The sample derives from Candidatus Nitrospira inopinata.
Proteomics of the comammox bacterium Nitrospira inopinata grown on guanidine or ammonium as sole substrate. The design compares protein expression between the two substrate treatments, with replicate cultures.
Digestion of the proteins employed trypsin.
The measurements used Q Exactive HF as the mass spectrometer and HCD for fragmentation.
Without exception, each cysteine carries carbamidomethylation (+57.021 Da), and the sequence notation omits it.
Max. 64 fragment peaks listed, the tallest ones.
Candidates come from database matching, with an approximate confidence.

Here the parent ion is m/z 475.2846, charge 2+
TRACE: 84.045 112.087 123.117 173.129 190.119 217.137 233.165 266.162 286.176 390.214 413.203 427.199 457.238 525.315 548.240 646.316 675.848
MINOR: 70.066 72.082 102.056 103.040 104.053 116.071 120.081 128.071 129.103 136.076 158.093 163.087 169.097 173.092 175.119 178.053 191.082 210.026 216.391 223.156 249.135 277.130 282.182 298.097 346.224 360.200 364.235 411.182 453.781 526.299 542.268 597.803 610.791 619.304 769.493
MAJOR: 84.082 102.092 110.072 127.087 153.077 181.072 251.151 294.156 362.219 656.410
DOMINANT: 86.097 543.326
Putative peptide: (carb)-HLLPALSR
Match confidence: probable, 85%
Runners-up: none of these - outside chance, 15%
Monoisotopic mass: 948.5505 Da | Matched intensity: 50% | Source protein: Fumarate hydratase class II (fumC, A0A0S4KRS4) | Location: 167-174 | Precursor neutral mass: 948.555 Da
Peak annotations:
L/I immonium	86.097
y_5+	543.326
H immonium	110.072
b_1+	181.072
b_2+	294.156
y_6+	656.410
a_1+	153.077
y_7+	769.493
y_1+	175.119
P immonium	70.066
y_5-NH3+	526.299
y_1-NH3+	158.093
int PA	169.097
int LPA	282.182
R-NH3 immonium	112.087
y_5-H2O+	525.315
a_2+	266.162